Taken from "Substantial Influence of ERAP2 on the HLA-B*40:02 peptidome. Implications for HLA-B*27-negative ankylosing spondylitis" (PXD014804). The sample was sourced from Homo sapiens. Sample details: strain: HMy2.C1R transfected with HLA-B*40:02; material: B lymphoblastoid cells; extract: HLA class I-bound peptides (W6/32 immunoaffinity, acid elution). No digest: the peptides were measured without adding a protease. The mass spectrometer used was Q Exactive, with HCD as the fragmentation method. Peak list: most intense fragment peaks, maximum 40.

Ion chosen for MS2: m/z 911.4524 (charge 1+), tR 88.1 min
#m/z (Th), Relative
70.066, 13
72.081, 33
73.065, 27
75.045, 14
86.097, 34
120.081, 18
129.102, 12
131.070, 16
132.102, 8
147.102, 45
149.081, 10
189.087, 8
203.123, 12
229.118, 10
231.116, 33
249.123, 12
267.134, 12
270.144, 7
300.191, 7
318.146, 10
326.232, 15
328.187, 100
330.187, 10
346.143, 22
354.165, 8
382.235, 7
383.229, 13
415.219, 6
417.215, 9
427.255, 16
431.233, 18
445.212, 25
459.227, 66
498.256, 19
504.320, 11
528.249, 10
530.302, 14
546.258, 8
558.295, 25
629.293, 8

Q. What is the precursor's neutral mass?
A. Taking the proton mass 1.00728 off the m/z and then multiplying by 1 gives 910.445 Da.

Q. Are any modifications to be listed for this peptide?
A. No reportable modification.

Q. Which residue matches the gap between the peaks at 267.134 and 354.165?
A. With a residue mass of 87.032, serine (S) matches the gap of 87.031.

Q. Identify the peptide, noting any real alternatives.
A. LDVMVSTF
How sure: very high, 99%
Runners-up: none in contention

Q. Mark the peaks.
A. b3 at 328.187 | b4 at 459.227 | Imm-L/I at 86.097 | int. VM at 231.116 | Imm-V at 72.081 | int. DVMV at 445.212 | b5 at 558.295 | int. DVM at 346.143 | a4 at 431.233 | Imm-F at 120.081 | a5 at 530.302 | y2-H2O at 249.123 | y2 at 267.134 | int. VM-CO at 203.123 | int. MVS at 318.146 | b2 at 229.118 | int. VMVS at 417.215 | int. ST at 189.087 | y3 at 354.165 | a3 at 300.191

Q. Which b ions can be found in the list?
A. b2, b3, b4 and b5.